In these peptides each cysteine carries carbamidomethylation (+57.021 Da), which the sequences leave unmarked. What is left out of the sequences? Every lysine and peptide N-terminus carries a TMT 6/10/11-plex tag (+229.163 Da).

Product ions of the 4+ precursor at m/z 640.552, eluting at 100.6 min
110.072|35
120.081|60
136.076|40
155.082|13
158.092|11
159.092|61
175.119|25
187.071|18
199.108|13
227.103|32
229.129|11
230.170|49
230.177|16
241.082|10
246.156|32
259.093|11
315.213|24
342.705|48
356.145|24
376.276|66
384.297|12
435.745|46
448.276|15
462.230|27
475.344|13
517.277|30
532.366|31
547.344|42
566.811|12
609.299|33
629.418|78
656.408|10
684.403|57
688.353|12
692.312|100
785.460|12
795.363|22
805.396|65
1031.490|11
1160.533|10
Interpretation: AFVHWYVGEGMEEGEFSEAR (very high, 99%)
PTMs: only the fixed ones; Monoisotopic mass: 2558.1739 Da; Share of listed intensity explained: 58%; Backbone bonds with an ion: 12 of 19; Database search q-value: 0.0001; Order not fixed by the main ion series: A1-F2, G8-G10, M11-E13, G14-E15, S17-E18
Peak annotations:
imm. H	110.07
imm. F	120.08
imm. Y	136.08
y1-NH3	158.09
imm. W	159.09
y1	175.12
int. GE	187.07
y2-NH3	229.13
whole tag	230.17
int. EE-H2O	241.08
y2	246.16
int. EE	259.09
b4²⁺	342.71
b5²⁺	435.75
b2	448.28
y4	462.23
b6²⁺	517.28
b3	547.34
b7²⁺	566.81
y5	609.30
a4	656.41
b4	684.40
b10²⁺	688.35
y7	795.36

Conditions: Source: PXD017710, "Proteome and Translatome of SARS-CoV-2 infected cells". Sample: Homo sapiens. The sample: run type: fraction series; material: cells; fraction: 3. The enzyme used for digestion was trypsin. How were the spectra acquired? On Q Exactive HF, using HCD.